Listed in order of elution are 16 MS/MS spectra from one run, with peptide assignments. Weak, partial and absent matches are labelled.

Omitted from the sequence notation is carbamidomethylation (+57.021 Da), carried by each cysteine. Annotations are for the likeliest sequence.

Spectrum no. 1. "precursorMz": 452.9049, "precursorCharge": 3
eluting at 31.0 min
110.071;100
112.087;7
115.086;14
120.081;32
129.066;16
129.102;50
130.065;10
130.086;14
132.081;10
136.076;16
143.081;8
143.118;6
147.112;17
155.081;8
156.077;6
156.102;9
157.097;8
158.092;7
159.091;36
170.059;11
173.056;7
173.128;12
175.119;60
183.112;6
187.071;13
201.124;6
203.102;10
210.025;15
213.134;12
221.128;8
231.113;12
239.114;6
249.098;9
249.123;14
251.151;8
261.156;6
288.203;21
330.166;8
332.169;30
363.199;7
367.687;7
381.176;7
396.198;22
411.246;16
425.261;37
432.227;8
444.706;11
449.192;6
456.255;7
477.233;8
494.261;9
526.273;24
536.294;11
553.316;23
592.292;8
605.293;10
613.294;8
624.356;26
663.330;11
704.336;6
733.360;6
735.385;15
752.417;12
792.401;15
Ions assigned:
ion	m/z
y1 +R	175.119
y2 +L	288.203
y3 +H	425.261
y3++	213.134
y4 +Q	553.316
y5 +A	624.356
y6 +Q	752.417
b2 +K(lac)E	330.166
b3 +F	477.233
b4 +Q	605.293
y1-NH3	158.092
y4-NH3	536.294
y6-NH3	735.385
y7-NH3++	432.227
a1	173.128
int. HL	251.151
immonium H	110.071
immonium R-NH3	112.087
immonium F	120.081
Possible peptides:
- K(lac)EFQQAQHLR (prob. 55%)

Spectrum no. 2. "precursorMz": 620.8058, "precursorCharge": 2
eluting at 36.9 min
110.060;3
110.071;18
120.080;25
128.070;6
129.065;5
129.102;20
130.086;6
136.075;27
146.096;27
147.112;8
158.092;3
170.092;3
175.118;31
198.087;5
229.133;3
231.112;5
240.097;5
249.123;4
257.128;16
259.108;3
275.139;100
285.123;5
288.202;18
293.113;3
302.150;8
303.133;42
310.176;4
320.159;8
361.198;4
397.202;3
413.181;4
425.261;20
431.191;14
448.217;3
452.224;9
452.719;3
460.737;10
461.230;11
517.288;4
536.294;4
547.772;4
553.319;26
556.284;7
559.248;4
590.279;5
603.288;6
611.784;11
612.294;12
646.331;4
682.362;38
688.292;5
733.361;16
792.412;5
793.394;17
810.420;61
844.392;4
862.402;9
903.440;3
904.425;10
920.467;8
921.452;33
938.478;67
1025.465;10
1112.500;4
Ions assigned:
ion	m/z
y1 +R	175.118
y2 +L	288.202
y3 +H	425.261
y4 +Q	553.319
y5 +E	682.362
y6 +Q	810.420
y7 +Q	938.478
b2 +(+26)-EF	303.133
b3 +Q	431.191
b4 +Q	559.248
b5 +E	688.292
y1-NH3	158.092
y4-NH3	536.294
y6-H2O	792.412
y6-NH3	793.394
y6-NH3++	397.202
y7-H2O	920.467
y7-NH3	921.452
y7-H2O++	460.737
y7-NH3++	461.230
b2-H2O	285.123
b3-H2O	413.181
a1	128.070
a2	275.139
precursor-NH3++	612.294
immonium H	110.071
immonium F	120.080
Possible peptides:
- (+26)-EFQQEQHLR (prob. 60%)

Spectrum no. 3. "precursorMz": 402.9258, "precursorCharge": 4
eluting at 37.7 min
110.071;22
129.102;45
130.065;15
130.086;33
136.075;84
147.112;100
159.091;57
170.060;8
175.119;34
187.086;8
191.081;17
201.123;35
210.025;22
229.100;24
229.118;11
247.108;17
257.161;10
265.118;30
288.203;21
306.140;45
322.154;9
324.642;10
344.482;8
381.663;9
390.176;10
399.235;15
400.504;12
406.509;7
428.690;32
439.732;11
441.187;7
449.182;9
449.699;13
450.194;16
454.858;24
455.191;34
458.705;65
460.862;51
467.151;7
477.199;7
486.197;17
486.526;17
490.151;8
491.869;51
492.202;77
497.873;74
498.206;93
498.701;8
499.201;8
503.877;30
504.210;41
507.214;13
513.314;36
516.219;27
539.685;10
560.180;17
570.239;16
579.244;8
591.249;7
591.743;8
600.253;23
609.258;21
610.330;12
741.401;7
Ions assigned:
ion	m/z
y1 +R	175.119
y2 +I	288.203
y4 +PQ	513.314
y4++	257.161
y6 +NN	741.401
y7++ +H	439.732
y8++ +D(ca)	516.219
y8+++	344.482
y9++ +W	609.258
y9+++	406.509
y10+++ +Y	460.862
y11+++ +E	503.877
b2 +VE	229.118
y3-NH3	399.235
y5-NH3	610.330
y8-H2O++	507.214
y9-H2O++	600.253
b8-H2O++	539.685
a2	201.123
immonium H	110.071
immonium Y	136.075
immonium W	159.091
y11+++ 13C	504.210
Possible peptides:
- VEYWDHNNPQIR with a calcium ion in place of two protons (+37.947 Da) (unlocalised) (prob. 90%)

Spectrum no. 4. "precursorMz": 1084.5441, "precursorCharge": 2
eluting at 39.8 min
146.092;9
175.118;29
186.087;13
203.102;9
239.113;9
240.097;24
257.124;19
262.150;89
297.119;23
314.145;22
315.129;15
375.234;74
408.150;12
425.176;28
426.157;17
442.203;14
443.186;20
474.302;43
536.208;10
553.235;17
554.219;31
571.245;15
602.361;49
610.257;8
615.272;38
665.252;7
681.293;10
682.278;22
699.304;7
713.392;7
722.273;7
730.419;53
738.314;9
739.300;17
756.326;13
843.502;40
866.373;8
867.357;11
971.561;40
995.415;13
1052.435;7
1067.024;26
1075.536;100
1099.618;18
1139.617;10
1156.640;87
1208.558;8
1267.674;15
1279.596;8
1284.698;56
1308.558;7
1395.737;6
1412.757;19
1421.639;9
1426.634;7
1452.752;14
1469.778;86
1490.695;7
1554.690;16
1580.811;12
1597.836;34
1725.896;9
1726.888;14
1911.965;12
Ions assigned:
ion	m/z
y1 +R	175.118
y2 +S	262.150
y3 +I	375.234
y4 +V	474.302
y5 +Q	602.361
y6 +Q	730.419
y7 +L	843.502
y8 +Q	971.561
y9 +Q	1099.618
y10 +G	1156.640
y11 +Q	1284.698
y12 +Q	1412.757
y13 +G	1469.778
y14 +Q	1597.836
y15 +Q	1725.896
y17 +GQ(deam)	1911.965
b2 +QQ	257.124
b3 +G	314.145
b4 +Q(deam)	443.186
b5 +Q	571.245
b6 +Q	699.304
b7 +G	756.326
y6-NH3	713.392
y10-NH3	1139.617
y11-NH3	1267.674
y12-NH3	1395.737
y13-NH3	1452.752
y14-NH3	1580.811
b2-H2O	239.113
b2-NH3	240.097
b3-NH3	297.119
b4-H2O	425.176
b4-NH3	426.157
b5-H2O	553.235
b5-NH3	554.219
b6-H2O	681.293
b6-NH3	682.278
b7-H2O	738.314
b7-NH3	739.300
b8-H2O	866.373
b8-NH3	867.357
b9-NH3	995.415
b10-NH3	1052.435
b12-NH3	1308.558
b13-NH3	1421.639
precursor-H2O++	1075.536
int. QG	186.087
int. QGQ(deam)	315.129
int. QQGQ	442.203
y15 13C	1726.888
Possible peptides:
- QQGQ(deam)QQGQQGQQLQQVISR (prob. 90%)
- QQGQQ(deam)QGQQGQQLQQVISR (prob. 5%)
Molecular formula: C87H146N32O33; Explained intensity: 89%

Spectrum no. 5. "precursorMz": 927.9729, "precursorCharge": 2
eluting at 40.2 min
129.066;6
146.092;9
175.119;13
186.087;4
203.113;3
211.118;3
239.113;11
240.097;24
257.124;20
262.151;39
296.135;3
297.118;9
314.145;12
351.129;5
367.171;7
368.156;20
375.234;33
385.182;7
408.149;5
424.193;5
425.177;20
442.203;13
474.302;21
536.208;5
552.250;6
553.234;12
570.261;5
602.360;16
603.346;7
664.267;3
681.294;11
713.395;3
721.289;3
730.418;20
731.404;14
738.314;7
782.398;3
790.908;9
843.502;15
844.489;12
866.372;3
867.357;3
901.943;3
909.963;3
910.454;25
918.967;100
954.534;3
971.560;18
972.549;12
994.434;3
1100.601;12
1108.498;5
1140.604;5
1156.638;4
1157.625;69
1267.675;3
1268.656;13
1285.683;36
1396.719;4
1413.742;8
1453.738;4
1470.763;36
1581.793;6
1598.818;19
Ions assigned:
ion	m/z
y1 +R	175.119
y2 +S	262.151
y3 +I	375.234
y4 +V	474.302
y5 +Q	602.360
y6 +Q	730.418
y7 +L	843.502
y8 +Q	971.560
y9 +Q(deam)	1100.601
y10 +G	1157.625
y11 +Q	1285.683
y12 +Q	1413.742
y13 +G	1470.763
y14 +Q	1598.818
b2 +QQ	257.124
b3 +Q	385.182
b4 +G	442.203
b5 +Q	570.261
y6-NH3	713.395
y8-NH3	954.534
y10-NH3	1140.604
y11-H2O	1267.675
y11-NH3	1268.656
y12-NH3	1396.719
y13-NH3	1453.738
y14-NH3	1581.793
y14-H2O++	790.908
b2-H2O	239.113
b2-NH3	240.097
b3-H2O	367.171
b3-NH3	368.156
b4-H2O	424.193
b4-NH3	425.177
b5-H2O	552.250
b5-NH3	553.234
b6-NH3	681.294
b7-NH3	738.314
b8-H2O	866.372
b8-NH3	867.357
b9-H2O	994.434
b10-NH3	1108.498
precursor-H2O++	918.967
int. QG	186.087
int. QQG	314.145
Possible peptides:
- QQQGQQGQ(deam)QLQQVISR (prob. 95%)
Molecular formula: C75H127N27O28; Explained intensity: 83%

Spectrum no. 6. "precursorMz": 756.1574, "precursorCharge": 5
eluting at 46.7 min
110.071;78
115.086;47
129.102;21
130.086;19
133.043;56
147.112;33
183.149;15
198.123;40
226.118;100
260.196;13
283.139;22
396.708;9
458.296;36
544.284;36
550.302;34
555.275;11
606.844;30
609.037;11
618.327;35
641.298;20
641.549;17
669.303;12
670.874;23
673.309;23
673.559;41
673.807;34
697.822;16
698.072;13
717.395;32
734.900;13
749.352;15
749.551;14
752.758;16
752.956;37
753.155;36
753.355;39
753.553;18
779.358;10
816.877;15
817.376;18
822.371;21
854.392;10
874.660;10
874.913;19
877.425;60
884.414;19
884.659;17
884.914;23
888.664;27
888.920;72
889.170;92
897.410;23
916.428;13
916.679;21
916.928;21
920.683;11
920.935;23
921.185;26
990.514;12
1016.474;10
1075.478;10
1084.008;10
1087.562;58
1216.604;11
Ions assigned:
ion	m/z
y1 +K	147.112
y2 +L	260.196
y4 +PT	458.296
y5 +C	618.327
y6 +V	717.395
y7 +C	877.425
y8 +L	990.514
y9 +P	1087.562
y9++	544.284
y10 +E	1216.604
y13++ +HQE(na)	816.877
b2 +PQ	226.118
b3 +G	283.139
b7++	396.708
b10++ +PPL	550.302
b11++ +L	606.844
b12++ +Q	670.874
b13++ +Q	734.900
b17++	1016.474
b21+++	854.392
b22+++ +E	897.410
y1-H2O	129.102
y1-NH3	130.086
a2	198.123
precursor-NH3^5	752.758
immonium H	110.071
immonium C(cam)	133.043
precursor-NH3^5 13C	752.956
precursor-NH3^5 13C2	753.155
precursor-NH3^5 13C3	753.355
y13++ 13C	817.376
Possible peptides:
- PQGPQQRPPLLQQCCNELHQEEPLCVCPTLK, carrying a sodium ion in place of a proton (+21.982 Da) at an undetermined site (prob. 90%)

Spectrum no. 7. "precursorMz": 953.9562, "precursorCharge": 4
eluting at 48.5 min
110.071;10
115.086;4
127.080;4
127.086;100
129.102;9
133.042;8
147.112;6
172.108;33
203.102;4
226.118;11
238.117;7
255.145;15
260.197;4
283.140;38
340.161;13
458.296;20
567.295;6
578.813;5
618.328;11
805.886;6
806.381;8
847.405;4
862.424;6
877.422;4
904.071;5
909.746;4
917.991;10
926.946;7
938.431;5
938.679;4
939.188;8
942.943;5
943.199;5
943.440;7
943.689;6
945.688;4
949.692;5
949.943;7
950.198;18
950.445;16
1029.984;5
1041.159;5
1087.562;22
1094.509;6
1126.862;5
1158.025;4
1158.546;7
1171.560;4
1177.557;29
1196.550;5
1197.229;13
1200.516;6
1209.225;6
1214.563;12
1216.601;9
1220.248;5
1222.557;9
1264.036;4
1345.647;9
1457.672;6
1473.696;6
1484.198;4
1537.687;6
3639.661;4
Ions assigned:
ion	m/z
y1 +K	147.112
y2 +L	260.197
y4 +PT	458.296
y5 +C	618.328
y7 +CV	877.422
y9 +PL	1087.562
y10 +E	1216.601
y11 +E	1345.647
y12 +Q	1473.696
y13++ +H	805.886
y14++ +L	862.424
y15++ +E	926.946
y29+++	1196.550
b2 +PQ	226.118
y1-H2O	129.102
precursor-NH3++++	949.692
immonium H	110.071
immonium C(cam)	133.042
y13++ 13C	806.381
precursor-NH3++++ 13C	949.943
precursor-NH3++++ 13C2	950.198
precursor-NH3++++ 13C3	950.445
Possible peptides:
- PQS(fo)PQQRPPLLQQCCNELHQEEPLCVCPTLK (prob. 25%)
- (fo)-PQSPQQRPPLLQQCCNELHQEEPLCVCPTLK (prob. 10%)

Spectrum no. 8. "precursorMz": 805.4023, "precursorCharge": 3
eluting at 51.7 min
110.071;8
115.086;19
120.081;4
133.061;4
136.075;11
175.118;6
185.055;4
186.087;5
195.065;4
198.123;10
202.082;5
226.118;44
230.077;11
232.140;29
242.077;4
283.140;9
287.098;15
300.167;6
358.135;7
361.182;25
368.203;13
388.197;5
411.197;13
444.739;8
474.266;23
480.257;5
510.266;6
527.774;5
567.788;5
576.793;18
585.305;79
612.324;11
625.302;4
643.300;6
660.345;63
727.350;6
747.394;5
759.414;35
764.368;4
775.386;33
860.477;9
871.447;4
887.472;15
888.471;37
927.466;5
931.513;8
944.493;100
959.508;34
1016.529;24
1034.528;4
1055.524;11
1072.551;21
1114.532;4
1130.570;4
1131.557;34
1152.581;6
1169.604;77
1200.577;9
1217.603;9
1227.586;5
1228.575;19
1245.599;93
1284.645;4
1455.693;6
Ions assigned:
ion	m/z
y1 +R	175.118
y2 +G	232.140
y3 +E	361.182
y4 +I	474.266
y5 +W	660.345
y6 +V	759.414
y7 +Q	887.472
y8 +G	944.493
y9 +Q	1072.551
y10 +P	1169.604
y10++	585.305
y13 +GN(deam)N	1455.693
b3 +NPR	368.203
b5 +PF	612.324
b6 +Y	775.386
b6++	388.197
b7 +L	888.471
b7++	444.739
b8 +A	959.508
b8++	480.257
b9 +G	1016.529
b10 +N(deam)	1131.557
b11 +N	1245.599
b14++ +PQG	764.368
y8-NH3	927.466
y9-NH3	1055.524
y9-H2O++	527.774
y10-NH3	1152.581
y10-NH3++	576.793
b7-NH3	871.447
b10-NH3	1114.532
b11-H2O	1227.586
b11-NH3	1228.575
b13-NH3++	727.350
a6	747.394
a7	860.477
a8	931.513
a11	1217.603
int. QG	186.087
int. PQ-CO	198.123
int. N(deam)N-CO	202.082
int. PQ	226.118
int. N(deam)N	230.077
int. PQG	283.140
int. GN(deam)N	287.098
int. AGN(deam)N	358.135
int. PQGQ	411.197
int. PQGQV	510.266
immonium F	120.081
immonium Y	136.075
Possible peptides:
- NPRPFYLAGN(deam)NPQGQVWIEGR (prob. 75%)
- NPRPFYLAGNN(deam)PQGQVWIEGR (prob. 20%)

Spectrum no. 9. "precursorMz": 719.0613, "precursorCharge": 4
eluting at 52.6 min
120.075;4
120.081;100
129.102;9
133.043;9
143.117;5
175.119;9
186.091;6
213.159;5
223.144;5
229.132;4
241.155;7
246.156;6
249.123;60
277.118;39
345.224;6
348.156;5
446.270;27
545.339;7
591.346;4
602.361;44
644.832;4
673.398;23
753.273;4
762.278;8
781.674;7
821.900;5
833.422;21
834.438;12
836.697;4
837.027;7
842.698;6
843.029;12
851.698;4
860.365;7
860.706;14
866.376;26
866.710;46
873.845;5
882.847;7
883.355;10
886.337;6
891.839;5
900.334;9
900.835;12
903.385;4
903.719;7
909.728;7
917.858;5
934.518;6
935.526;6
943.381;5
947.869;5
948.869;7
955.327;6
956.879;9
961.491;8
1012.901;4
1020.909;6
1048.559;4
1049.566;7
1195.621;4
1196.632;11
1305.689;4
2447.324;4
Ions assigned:
ion	m/z
y1 +R	175.119
y2 +A	246.156
y3 +V	345.224
y4 +T	446.270
y5 +V	545.339
y6 +G	602.361
y7 +A	673.398
y8 +C	833.422
y9 +Q	961.491
y15++	821.900
y22+++	842.698
y23+++ +A	866.376
b2 +FE	277.118
b3 +A	348.156
b15++	900.334
b16++ +L	956.879
b17++ +Q	1020.909
y2-NH3	229.132
b16-H2O++	947.869
a2	249.123
immonium F	120.081
immonium C(cam)	133.043
y22+++ 13C	843.029
y23+++ 13C	866.710
b15++ 13C	900.835
Possible peptides:
- FEAGQMEVWDHTSNELQCAGVTVAR plus a calcium ion in place of two protons (+37.947 Da), site not determined (prob. 90%)

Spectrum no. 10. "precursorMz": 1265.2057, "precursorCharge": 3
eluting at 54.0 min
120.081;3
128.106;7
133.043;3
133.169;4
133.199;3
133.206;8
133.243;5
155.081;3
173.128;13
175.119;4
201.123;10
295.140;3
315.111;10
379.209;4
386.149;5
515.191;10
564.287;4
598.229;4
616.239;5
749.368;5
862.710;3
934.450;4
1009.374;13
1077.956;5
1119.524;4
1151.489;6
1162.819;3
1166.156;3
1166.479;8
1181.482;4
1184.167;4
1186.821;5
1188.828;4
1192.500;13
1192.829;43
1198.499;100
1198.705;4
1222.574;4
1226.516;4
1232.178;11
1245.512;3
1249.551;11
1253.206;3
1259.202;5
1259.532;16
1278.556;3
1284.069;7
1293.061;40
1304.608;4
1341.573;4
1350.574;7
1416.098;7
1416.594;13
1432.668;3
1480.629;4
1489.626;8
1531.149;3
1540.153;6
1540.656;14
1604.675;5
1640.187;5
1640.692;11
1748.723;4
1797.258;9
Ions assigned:
ion	m/z
y1 +R	175.119
y3 +GF	379.209
y5 +GQ	564.287
y7 +GQ	749.368
y9 +GQ	934.450
y11 +GQ	1119.524
y13 +GQ	1304.608
y14 +Q	1432.668
y21++	1077.956
y22++ +F	1151.489
y24++ +PV	1249.551
y25++ +S	1293.061
y26++ +D	1350.574
y27++ +M	1416.098
y28++ +F	1489.626
y29++ +T	1540.153
y30++ +E	1604.675
y31++ +A	1640.187
y33++ +GC	1748.723
y33+++	1166.156
y34++ +P	1797.258
y34+++	1198.499
y35+++ +T	1232.178
b2 +VT	201.123
y23-NH3++	1192.500
y25-H2O++	1284.069
y26-H2O++	1341.573
y28-H2O++	1480.629
y29-H2O++	1531.149
a2	173.128
precursor-H2O+++	1259.202
precursor-NH3+++	1259.532
int. PG	155.081
int. PGC	315.111
int. PGCA	386.149
int. PGCAE	515.191
int. PGCAET	616.239
immonium F	120.081
immonium C(cam)	133.043
y27++ 13C	1416.594
y29++ 13C	1540.656
y31++ 13C	1640.692
Possible peptides:
- VTPGCAETFMDSPVFGQGQGQEQGQGQGQGQGQGFR, carrying a potassium ion in place of a proton (+37.956 Da) at an undetermined site (prob. 90%)

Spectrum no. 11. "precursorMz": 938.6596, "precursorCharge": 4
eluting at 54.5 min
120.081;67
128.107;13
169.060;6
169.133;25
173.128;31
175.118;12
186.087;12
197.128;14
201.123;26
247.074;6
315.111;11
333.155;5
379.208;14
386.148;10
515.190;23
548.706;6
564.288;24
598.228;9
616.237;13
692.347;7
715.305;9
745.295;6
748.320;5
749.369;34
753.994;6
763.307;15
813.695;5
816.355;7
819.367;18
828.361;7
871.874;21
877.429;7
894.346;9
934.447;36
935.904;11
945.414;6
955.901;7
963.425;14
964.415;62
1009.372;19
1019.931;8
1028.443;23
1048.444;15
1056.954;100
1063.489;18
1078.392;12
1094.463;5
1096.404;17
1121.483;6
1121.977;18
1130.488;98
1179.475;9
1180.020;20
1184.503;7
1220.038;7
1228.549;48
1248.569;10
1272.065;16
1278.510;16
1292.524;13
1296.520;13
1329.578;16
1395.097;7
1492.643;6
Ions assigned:
ion	m/z
y1 +R	175.118
y3 +GF	379.208
y5 +GQ	564.288
y6 +Q	692.347
y7 +G	749.369
y8 +Q	877.429
y9 +G	934.447
y10 +E	1063.489
y12 +GQ	1248.569
y15++ +QE(na)Q	828.361
y16++ +S	871.874
y17++ +Q	935.904
y18++ +G	964.415
y19++ +Q	1028.443
y20++ +G	1056.954
y21++ +F	1130.488
y22++ +V	1180.020
y23++ +P	1228.549
y24++ +S	1272.065
y25++ +D	1329.578
y26++ +M	1395.097
b2 +VT	201.123
b7	715.305
b8 +T	816.355
b9 +F	963.425
b10 +M	1094.463
b12 +DS	1296.520
b14 +PV	1492.643
y18-NH3++	955.901
y19-NH3++	1019.931
y20-NH3++	1048.444
y21-H2O++	1121.483
y21-NH3++	1121.977
y23-NH3++	1220.038
b9-H2O	945.414
b12-H2O	1278.510
a2	173.128
int. PV-CO	169.133
int. GQ	186.087
int. PV	197.128
int. MD	247.074
int. PGC	315.111
int. FGQ	333.155
int. PGCA	386.148
int. PGCAE	515.190
int. PGCAET	616.237
immonium F	120.081
Possible peptides:
- VTPGCAETFMDSPVFGQGQSQEQGQEGQGQGQGFR with a sodium ion in place of a proton (+21.982 Da); the site is not settled (prob. 90%)

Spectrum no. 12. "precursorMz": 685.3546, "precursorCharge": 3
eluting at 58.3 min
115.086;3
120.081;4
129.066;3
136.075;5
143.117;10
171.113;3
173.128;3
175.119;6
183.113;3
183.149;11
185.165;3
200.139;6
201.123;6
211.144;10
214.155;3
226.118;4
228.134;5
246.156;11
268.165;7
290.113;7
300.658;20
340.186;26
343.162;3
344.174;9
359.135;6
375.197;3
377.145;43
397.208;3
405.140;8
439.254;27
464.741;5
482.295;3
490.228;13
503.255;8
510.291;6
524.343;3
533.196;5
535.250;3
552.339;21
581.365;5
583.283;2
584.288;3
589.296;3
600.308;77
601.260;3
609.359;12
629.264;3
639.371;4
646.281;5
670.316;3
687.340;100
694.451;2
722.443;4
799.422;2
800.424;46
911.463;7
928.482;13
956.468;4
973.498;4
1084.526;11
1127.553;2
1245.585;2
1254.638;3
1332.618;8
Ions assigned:
ion	m/z
y1 +R	175.119
y2 +A	246.156
y3 +E	375.197
y4 +Q	503.255
y5 +P	600.308
y5++	300.658
y6 +S	687.340
y6++	344.174
y7 +I	800.424
y8 +Q	928.482
y8++	464.741
y11 +N(-nh3)GY	1245.585
y12 +S	1332.618
b2 +GL	171.113
b3 +P	268.165
b5 +LE	510.291
b6 +V	609.359
b7 +I	722.443
b12	1254.638
y5-NH3	583.283
y6-NH3	670.316
y8-NH3	911.463
a2	143.117
a5	482.295
a6	581.365
a7	694.451
int. IS-CO	173.128
int. IS-H2O	183.113
int. LP-CO	183.149
int. IS	201.123
int. LP	211.144
int. PQ	226.118
int. PLE	340.186
int. VISN(-nh3)	397.208
int. SN(-nh3)GY	405.140
int. PLEV	439.254
int. PLEVI	552.339
int. PLEVIS	639.371
immonium Y	136.075
Possible peptides:
- GLPLEVISN(-nh3)GYQISPQEAR (prob. 70%)

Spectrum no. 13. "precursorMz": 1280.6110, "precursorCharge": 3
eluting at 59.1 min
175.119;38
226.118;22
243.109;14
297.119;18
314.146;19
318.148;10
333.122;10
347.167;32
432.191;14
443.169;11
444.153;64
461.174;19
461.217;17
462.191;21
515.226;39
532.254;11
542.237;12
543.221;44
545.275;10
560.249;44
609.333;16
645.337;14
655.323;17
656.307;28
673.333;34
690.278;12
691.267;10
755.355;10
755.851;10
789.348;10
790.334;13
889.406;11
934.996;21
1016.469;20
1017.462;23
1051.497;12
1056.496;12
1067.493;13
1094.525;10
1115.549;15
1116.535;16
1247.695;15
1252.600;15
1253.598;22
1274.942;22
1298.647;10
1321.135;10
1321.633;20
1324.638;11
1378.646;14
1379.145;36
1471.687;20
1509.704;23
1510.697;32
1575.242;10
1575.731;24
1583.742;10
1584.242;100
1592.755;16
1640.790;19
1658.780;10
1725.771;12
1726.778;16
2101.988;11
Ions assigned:
ion	m/z
y1 +R	175.119
y3 +GD	347.167
y4 +N(deam)	462.191
y6 +ND	691.267
y7 +V	790.334
y8 +V	889.406
y9 +Q	1017.462
y10 +V	1116.535
y11 +H	1253.598
y12 +A	1324.638
y14 +GE	1510.697
y14++	755.851
y16 +TD	1726.778
y19 +LYV	2101.988
y19++	1051.497
y25++	1321.633
y26++ +N	1378.646
y27++ +W	1471.687
y29++ +PQ	1584.242
y30++ +L	1640.790
b2 +QN	243.109
b3 +A	314.146
b4 +M(ox)	461.174
b5 +V	560.249
b6 +L	673.333
y29-H2O++	1575.242
y29-NH3++	1575.731
b3-NH3	297.119
b4-H2O	443.169
b4-NH3	444.153
b5-H2O	542.237
b5-NH3	543.221
b6-CH4SO	609.333
b6-H2O	655.323
b6-NH3	656.307
b9-NH3	1067.493
b11-NH3	1252.600
a5	532.254
a6	645.337
precursor-NH3+++	1274.942
int. PQ	226.118
int. AM(ox)V	318.148
int. NAM(ox)	333.122
int. NAM(ox)V	432.191
y26++ 13C	1379.145
Possible peptides:
- QNAM(ox)VLPQWNANANAVLYVTDGEAHVQVVNDN(deam)GDR (prob. 95%)
Molecular formula: C163H251N49O57S; Explained intensity: 78%

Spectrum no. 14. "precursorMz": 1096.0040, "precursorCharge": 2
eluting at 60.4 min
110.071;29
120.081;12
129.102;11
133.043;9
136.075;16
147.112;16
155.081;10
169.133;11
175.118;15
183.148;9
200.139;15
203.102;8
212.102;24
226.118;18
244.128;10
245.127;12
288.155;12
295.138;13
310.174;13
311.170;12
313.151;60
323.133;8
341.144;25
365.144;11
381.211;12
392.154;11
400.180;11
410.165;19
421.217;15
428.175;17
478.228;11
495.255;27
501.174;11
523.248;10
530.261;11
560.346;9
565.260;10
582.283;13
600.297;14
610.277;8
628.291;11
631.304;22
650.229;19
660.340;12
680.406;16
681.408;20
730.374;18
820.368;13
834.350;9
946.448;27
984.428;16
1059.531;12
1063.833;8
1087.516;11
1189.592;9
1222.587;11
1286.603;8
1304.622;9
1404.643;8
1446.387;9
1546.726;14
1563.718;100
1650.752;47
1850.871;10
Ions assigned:
ion	m/z
y1 +K	147.112
y2 +Y	310.174
y4 +GY	530.261
y5 +T	631.304
y6 +V	730.374
y8 +TD	946.448
y9 +I	1059.531
y10 +Y	1222.587
y13 +PDE	1563.718
y14 +S	1650.752
y16 +SL	1850.871
b4	341.144
b5 +S	428.175
b7 +LS	628.291
y1-H2O	129.102
b4-H2O	323.133
b5-H2O	410.165
b6-H2O	523.248
b7-H2O	610.277
a4	313.151
a5	400.180
a7	600.297
int. GVS-H2O	226.118
int. GVS	244.128
int. SLS	288.155
immonium Y	136.075
Possible peptides:
- S(-h2o)DGVSLSPDEYITDVTGYYK (prob. 55%)
- SD(-h2o)GVSLSPDEYITDVTGYYK (prob. 30%)

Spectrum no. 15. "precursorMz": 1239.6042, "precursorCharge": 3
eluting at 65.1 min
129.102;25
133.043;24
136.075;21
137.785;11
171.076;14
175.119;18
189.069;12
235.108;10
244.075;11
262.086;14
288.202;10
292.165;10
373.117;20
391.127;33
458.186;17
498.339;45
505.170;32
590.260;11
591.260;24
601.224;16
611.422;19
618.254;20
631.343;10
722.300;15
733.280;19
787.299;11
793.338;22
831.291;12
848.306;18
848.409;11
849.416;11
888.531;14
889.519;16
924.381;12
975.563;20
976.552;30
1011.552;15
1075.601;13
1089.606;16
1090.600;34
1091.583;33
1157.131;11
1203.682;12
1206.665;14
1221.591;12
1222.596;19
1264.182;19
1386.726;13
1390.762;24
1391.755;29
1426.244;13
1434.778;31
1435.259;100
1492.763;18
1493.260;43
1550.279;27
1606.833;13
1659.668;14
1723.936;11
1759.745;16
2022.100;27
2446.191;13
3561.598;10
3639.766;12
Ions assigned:
ion	m/z
y1 +R	175.119
y2 +L	288.202
y4 +PI	498.339
y5 +L	611.422
y7 +YN	888.531
y8 +S	975.563
y9 +N(deam)	1090.600
y10 +L	1203.682
y12 +ST	1391.755
y18	2022.100
y18++	1011.552
y19++ +K	1075.601
y20++ +Y	1157.131
y21++ +V	1206.665
y22++ +D	1264.182
y25++ +SSA	1386.726
y26++ +P	1435.259
y27++ +D	1492.763
y28++ +D	1550.279
y29++ +L	1606.833
b2 +CT	262.086
b3 +E	391.127
b4 +N	505.170
b5 +L	618.254
b6 +D	733.280
b7 +D	848.306
y26-H2O++	1426.244
b2-H2O	244.075
b3-H2O	373.117
b5-NH3	601.224
b7-NH3	831.291
a1	133.043
a5	590.260
int. YK	292.165
int. NLDD	458.186
int. PSLGYI	631.343
immonium Y	136.075
y27++ 13C	1493.260
Possible peptides:
- CTENLDDPSSADVYKPSLGYISTLN(deam)SYNLPILR (prob. 55%)
- CTENLDDPSSADVYKPSLGYISTLNSYN(deam)LPILR (prob. 25%)

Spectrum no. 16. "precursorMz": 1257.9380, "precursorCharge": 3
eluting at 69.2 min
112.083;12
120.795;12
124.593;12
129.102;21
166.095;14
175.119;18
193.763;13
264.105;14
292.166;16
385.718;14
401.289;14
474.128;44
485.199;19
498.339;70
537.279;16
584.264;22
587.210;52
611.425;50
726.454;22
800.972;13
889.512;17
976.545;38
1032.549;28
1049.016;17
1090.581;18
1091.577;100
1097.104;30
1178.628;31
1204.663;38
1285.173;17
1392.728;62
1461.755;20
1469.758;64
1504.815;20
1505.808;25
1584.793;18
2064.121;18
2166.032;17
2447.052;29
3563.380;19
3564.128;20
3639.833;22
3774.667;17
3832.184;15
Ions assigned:
ion	m/z
y1 +R	175.119
y3 +IL	401.289
y4 +P	498.339
y5 +L	611.425
y6 +D	726.454
y7 +Y	889.512
y8 +S	976.545
y9 +N(deam)	1091.577
y10 +L	1204.663
y12 +ST	1392.728
y13 +I	1505.808
y18	2064.121
y18++	1032.549
y22++	1285.173
y26++	1469.758
y28++ +DD	1584.793
y9-H2O++	537.279
b4-NH3	474.128
b5-NH3	587.210
int. YK	292.166
int. PSNAD	485.199
int. PSNADV	584.264
Possible peptides:
- CTDNLDDPSNADVYKPQLGYISTLN(deam)SYDLPILR (prob. 90%)
Molecular formula: C165H255N41O58S; Explained intensity: 66%

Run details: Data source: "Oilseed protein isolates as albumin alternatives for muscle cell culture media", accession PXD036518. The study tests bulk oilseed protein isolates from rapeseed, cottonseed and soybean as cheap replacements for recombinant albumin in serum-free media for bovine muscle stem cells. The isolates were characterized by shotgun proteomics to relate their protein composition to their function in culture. The protease here was trypsin. Fragmentation: HCD; instrument: Orbitrap Exploris 480.